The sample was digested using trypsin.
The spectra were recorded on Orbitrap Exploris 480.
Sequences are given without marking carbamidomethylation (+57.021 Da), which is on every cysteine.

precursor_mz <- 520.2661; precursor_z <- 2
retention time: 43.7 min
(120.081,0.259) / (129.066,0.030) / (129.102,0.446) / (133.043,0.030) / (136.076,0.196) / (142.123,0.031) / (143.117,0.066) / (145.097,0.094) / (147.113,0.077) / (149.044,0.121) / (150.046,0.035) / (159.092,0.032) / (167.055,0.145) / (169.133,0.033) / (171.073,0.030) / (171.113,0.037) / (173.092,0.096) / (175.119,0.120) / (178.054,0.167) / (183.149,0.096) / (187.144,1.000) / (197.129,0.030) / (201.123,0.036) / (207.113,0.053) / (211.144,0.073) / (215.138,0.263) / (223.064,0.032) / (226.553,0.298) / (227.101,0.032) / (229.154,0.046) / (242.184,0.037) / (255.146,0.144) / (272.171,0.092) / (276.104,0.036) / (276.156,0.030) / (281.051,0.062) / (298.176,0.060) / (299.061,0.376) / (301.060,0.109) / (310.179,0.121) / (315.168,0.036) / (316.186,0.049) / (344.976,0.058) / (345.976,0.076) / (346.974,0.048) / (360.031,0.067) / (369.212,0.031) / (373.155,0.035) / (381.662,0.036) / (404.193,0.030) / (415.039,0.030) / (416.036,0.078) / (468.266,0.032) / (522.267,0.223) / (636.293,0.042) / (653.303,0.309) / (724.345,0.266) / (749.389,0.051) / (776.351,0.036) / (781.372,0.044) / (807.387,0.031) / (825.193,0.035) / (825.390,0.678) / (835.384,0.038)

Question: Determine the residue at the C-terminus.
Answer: The residue is arginine (R).

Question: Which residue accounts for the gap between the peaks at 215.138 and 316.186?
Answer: A difference of 101.048 is observed; it matches threonine (T), residue mass 101.048.

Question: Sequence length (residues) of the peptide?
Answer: Residues: 9.

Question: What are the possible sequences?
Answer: TLTAMSYPR [99%]

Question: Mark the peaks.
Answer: y1 = 175.119 | y2 = 272.171 | y4 = 522.267 | y5 = 653.303 | y6 = 724.345 | y7 = 825.390 | b2 = 215.138 | b3 = 316.186 | y2-NH3 = 255.146 | y7-H2O = 807.387 | y7-H2O 2+ = 404.193 | b2-H2O = 197.129 | b3-H2O = 298.176 | b4-H2O = 369.212 | a2 = 187.144 | internal TA-CO = 145.097 | internal TA = 173.092 | immonium Y = 136.076

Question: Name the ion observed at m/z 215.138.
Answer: mz=215.138; ion=b2; description=the first 2 residues (TL), charge 1+

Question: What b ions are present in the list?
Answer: b2 and b3.